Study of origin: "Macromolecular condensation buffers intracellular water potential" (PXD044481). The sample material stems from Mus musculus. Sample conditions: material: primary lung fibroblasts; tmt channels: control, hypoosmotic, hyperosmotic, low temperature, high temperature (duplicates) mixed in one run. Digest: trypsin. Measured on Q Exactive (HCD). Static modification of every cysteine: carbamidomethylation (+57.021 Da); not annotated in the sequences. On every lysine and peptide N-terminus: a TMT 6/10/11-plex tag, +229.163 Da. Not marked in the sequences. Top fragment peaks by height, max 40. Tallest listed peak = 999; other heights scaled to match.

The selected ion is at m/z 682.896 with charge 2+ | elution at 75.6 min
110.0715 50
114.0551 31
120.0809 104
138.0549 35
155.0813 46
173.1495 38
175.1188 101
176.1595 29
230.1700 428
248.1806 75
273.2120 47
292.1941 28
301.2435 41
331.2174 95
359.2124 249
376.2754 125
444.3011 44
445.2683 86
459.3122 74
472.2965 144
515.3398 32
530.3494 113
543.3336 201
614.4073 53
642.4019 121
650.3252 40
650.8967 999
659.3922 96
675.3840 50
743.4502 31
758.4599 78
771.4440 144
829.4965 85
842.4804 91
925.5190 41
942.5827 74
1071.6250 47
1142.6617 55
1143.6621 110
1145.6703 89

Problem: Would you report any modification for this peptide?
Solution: Yes, report oxidation on M7.

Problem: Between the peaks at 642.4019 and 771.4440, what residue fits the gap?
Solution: gap=129.0421; residue=glutamate (E); residue mass=129.0426

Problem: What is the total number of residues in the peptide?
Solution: 8 residues.

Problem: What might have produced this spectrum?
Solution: ELAVEAM[Oxidation]K
Confidence: almost certain, 99%

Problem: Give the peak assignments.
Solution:
mz,ion
376.2754,y1+
359.2124,b1+
472.2965,b2+
543.3336,b3+
642.4019,b4+
771.4440,b5+
842.4804,b6+
459.3122,y2-CH4SO+
530.3494,y3-CH4SO+
659.3922,y4-CH4SO+
758.4599,y5-CH4SO+
829.4965,y6-CH4SO+
942.5827,y7-CH4SO+
925.5190,b7-CH4SO+
331.2174,a1+
444.3011,a2+
515.3398,a3+
614.4073,a4+
743.4502,a5+
650.8967,prec-CH4SO++
230.1700,tag ion

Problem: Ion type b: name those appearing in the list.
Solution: b1, b2, b3, b4, b5 and b6.

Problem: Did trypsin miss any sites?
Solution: None.

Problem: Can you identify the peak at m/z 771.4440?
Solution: The ion observed at m/z 771.4440 is b5+. It represents the first 5 residues (ELAVE), charge 1+.

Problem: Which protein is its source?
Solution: Filamin-binding LIM protein 1 (Fblim1, Q71FD7), residues 196 to 203.